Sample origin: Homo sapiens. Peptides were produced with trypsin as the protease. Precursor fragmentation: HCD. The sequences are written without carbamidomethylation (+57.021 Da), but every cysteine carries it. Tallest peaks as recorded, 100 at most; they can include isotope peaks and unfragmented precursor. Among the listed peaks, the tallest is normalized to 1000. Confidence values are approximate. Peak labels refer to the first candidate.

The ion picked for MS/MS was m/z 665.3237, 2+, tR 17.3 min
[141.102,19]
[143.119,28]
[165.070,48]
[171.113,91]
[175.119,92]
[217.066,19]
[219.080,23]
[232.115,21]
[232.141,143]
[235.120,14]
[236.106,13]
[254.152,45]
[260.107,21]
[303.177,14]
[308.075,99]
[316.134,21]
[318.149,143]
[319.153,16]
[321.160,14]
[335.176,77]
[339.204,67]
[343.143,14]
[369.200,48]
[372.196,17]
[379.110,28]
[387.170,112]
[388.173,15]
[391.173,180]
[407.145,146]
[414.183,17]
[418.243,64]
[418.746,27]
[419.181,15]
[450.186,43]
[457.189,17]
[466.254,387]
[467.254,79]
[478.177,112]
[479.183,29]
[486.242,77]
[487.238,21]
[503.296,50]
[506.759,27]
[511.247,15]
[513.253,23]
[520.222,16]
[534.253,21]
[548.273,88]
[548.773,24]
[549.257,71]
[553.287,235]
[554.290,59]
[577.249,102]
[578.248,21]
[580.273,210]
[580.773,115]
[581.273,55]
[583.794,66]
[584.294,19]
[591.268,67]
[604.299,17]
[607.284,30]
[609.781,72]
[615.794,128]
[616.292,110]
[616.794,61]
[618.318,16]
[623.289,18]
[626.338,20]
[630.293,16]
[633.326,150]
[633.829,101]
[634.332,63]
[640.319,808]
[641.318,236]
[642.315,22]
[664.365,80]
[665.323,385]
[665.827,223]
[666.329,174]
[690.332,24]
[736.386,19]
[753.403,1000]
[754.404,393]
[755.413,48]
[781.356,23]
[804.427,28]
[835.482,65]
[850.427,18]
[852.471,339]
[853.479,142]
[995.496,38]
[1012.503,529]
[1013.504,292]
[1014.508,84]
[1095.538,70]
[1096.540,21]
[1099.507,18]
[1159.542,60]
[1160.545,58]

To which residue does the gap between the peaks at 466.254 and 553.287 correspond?
A difference of 87.033 is observed; it matches serine (S), residue mass 87.032.

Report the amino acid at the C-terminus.
Arginine, written R.

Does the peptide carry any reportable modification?
Modified: yes (oxidation on M3).

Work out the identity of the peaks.
175.12 → y1
232.14 → y2
369.20 → y3
466.25 → y4
553.29 → y5
640.32 → y6
753.40 → y7
852.47 → y8
1012.50 → y9
506.76 → y9^2+
1159.54 → y10
580.27 → y10^2+
615.79 → y11^2+
171.11 → b2
318.15 → b3
478.18 → b4
577.25 → b5
690.33 → b6
623.29 → y6-NH3
1095.54 → y10-CH4SO
548.27 → y10-CH4SO^2+
583.79 → y11-CH4SO^2+
607.28 → y11-NH3^2+
254.15 → b3-CH4SO
414.18 → b4-CH4SO
513.25 → b5-CH4SO
626.34 → b6-CH4SO
143.12 → a2
450.19 → a4
549.26 → a5
633.33 → p-CH4SO^2+
665.32 → p^2+
219.08 → int AM[Oxidation]
235.12 → int PH
260.11 → int CV
308.08 → int M[Oxidation]C
379.11 → int AM[Oxidation]C
407.15 → int M[Oxidation]CV
319.15 → b3 M+1
467.25 → y4 M+1
479.18 → b4 M+1
548.77 → y10-CH4SO^2+ M+1
554.29 → y5 M+1
578.25 → b5 M+1
580.77 → y10^2+ M+1
581.27 → y10^2+ M+2
584.29 → y11-CH4SO^2+ M+1
616.29 → y11^2+ M+1
616.79 → y11^2+ M+2
633.83 → p-CH4SO^2+ M+1
634.33 → p-CH4SO^2+ M+2
641.32 → y6 M+1
665.83 → p^2+ M+1
666.33 → p^2+ M+2
754.40 → y7 M+1
755.41 → y7 M+2
853.48 → y8 M+1
1013.50 → y9 M+1
1014.51 → y9 M+2
1096.54 → y10-CH4SO M+1
1160.55 → y10 M+1

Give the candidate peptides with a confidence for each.
VAM[Oxidation]CVLSSPHGR
Confidence in the match: confident

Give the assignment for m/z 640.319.
Identity of m/z 640.319: y6 - the last 6 residues (SSPHGR), charge 1+.

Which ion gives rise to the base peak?
m/z 753.403 corresponds to y7, i.e. the last 7 residues (LSSPHGR), charge 1+.